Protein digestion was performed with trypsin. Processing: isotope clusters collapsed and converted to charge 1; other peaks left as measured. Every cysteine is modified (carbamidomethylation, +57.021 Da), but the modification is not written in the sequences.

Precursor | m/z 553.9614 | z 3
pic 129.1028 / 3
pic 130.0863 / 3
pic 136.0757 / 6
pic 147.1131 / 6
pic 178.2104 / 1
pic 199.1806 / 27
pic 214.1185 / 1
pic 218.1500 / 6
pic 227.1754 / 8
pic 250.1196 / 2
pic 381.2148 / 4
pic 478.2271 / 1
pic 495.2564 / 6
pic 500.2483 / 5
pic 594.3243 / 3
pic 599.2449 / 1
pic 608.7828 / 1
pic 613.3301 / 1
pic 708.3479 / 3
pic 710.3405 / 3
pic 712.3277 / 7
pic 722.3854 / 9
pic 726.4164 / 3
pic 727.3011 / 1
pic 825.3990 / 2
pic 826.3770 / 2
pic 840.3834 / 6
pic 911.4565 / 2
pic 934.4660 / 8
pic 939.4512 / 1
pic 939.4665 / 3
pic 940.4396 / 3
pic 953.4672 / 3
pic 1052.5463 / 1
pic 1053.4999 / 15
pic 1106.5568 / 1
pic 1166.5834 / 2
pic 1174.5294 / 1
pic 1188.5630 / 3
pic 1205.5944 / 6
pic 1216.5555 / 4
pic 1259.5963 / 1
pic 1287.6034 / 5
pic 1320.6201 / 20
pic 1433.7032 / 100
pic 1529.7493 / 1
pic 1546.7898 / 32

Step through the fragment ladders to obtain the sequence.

In neutral form, the 3+ precursor at m/z 553.9614 has a mass of 1658.862 Da.

The y-ion series, read from the C-terminus, with a start of 19.018 (water plus a proton):
y1 147.1131: +128.0953 = K
y2 218.1500: +71.0369 = A
y3 381.2148: +163.0648 = Y
y4 495.2564: +114.0416 = N
y5 594.3243: +99.0679 = V
y? 722.3854: +128.0611 = possibly Q, or A + G
y? 934.4660: +212.0806 = possibly D + P
y? 1205.5944: +271.1284 = possibly D + R
y? 1320.6201: +115.0257 = D
y? 1433.7032: +113.0831 = L/I
y? 1546.7898: +113.0866 = L/I
From the end of the y ladder to the whole peptide (MH+): 113.08 = L/I

The b-ion series, read from the N-terminus, with a start of 1.007 (one proton):
b2 227.1754: +226.1681 = a mass that would fit L/I + L/I
b? 726.4164: +499.2410 = unidentified residues

From these steps alone: LLLD<gap 271.1284><gap 212.0806><gap 128.0611>VNYAK. L is written for L/I.

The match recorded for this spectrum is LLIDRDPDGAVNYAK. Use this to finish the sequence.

271.1284: RD, 271.128 by calculation
212.0806: PD, 212.080 by calculation
128.0611: GA, 128.059 by calculation
The peptide's calculated mass is 1658.863 Da.

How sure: 0.99
Annotation: 1433.7032 y13, 1546.7898 y14, 199.1806 a2, 1320.6201 y12, 722.3854 y7, 227.1754 b2, 934.4660 y9, 218.1500 y2, 136.0757 immonium Y, 495.2564 y4, 147.1131 y1, 1205.5944 y11, 500.2483 int(IDRD), 381.2148 y3, 708.3479 y13-H2O(2+), 129.1028 y1-H2O, 1188.5630 y11-NH3, 594.3243 y5, 726.4164 b6, 130.0863 y1-NH3, 214.1185 int(VN), 1529.7493 y14-NH3, 478.2271 y4-NH3